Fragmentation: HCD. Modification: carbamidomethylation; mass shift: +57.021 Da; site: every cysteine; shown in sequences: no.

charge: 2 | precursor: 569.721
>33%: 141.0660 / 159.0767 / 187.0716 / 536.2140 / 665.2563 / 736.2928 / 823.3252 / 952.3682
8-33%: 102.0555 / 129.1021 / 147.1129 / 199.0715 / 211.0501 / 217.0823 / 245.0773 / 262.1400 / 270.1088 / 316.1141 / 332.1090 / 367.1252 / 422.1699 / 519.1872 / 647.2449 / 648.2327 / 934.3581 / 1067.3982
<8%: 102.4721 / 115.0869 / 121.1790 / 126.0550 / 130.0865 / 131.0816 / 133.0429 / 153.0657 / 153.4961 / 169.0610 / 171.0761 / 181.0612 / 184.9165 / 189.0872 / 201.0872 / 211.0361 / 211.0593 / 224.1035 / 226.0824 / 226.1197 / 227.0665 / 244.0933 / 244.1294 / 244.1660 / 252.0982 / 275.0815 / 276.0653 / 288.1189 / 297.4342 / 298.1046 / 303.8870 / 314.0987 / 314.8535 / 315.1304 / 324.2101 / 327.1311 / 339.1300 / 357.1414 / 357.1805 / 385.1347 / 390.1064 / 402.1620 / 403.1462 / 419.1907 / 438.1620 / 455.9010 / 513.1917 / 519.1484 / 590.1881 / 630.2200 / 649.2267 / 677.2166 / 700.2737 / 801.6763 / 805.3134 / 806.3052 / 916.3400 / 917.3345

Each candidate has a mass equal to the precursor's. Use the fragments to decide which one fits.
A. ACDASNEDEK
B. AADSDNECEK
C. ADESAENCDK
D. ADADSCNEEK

ADESAENCDK, listed as C. How many b and y ions match? 2 for A, 2 for B, 12 for C and 4 for D.

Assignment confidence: near certain, 99%
Assigned peaks:
y7 823.3252
b2 187.0716
y6 736.2928
y5 665.2563
a2 159.0767
y4 536.2140
y8 952.3682
immonium E 102.0555
y3 422.1699
int. DE 245.0773
y8-H2O 934.3581
int. ES 217.0823
y5-H2O 647.2449
y2 262.1400
b3 316.1141
y9 1067.3982
y4-NH3 519.1872
int. ES-H2O 199.0715
y1 147.1129
y5-NH3 648.2327
y1-H2O 129.1021
int. DES 332.1090
int. DES-H2O 314.0987
b4-H2O 385.1347
int. AE 201.0872
a3 288.1189
y7-H2O 805.3134
int. EN 244.0933
int. NC 275.0815
int. ES-CO 189.0872
b3-H2O 298.1046
b4 403.1462
y7-NH3 806.3052
int. EN-H2O 226.0824
int. NCD 390.1064
y1-NH3 130.0865
int. CD 276.0653
b2-H2O 169.0610
int. ENCD 519.1484
int. AEN 315.1304
immonium C(cam) 133.0429
y2-H2O 244.1294
int. SAEN 402.1620
int. DE-H2O 227.0665